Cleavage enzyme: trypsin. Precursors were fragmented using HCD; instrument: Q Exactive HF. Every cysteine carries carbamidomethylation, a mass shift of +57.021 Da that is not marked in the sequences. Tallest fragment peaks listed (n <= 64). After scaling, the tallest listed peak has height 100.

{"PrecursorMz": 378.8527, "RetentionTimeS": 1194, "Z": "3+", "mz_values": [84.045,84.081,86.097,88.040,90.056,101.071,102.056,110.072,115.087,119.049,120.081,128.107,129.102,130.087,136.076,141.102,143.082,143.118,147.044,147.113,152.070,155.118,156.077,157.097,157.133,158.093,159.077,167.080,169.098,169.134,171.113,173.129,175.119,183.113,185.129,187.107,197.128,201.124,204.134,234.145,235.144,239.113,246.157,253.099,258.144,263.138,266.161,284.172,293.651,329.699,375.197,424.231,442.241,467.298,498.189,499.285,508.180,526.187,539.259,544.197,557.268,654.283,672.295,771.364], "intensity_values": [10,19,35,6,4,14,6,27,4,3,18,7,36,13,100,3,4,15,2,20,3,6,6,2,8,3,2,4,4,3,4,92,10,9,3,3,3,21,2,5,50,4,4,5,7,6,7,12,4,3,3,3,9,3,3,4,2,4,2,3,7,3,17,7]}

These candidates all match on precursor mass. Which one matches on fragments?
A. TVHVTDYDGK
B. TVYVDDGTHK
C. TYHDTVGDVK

Best fit: B
Looking at matched b and y ions, we get 3 for A, 7 for B and 1 for C.

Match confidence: 99%
Identified fragments: 84.081 (Imm-K-NH3); 88.040 (Imm-D); 110.072 (Imm-H); 129.102 (y1-H2O); 130.087 (y1-NH3); 136.076 (Imm-Y); 147.113 (y1); 159.077 (internal GT); 173.129 (a2); 183.113 (b2-H2O); 201.124 (b2); 235.144 (internal VY-CO); 239.113 (internal TH); 263.138 (internal VY); 266.161 (y2-H2O); 284.172 (y2); 424.231 (y4-H2O); 442.241 (y4); 539.259 (y5-H2O); 557.268 (y5); 654.283 (y6-H2O); 672.295 (y6); 771.364 (y7)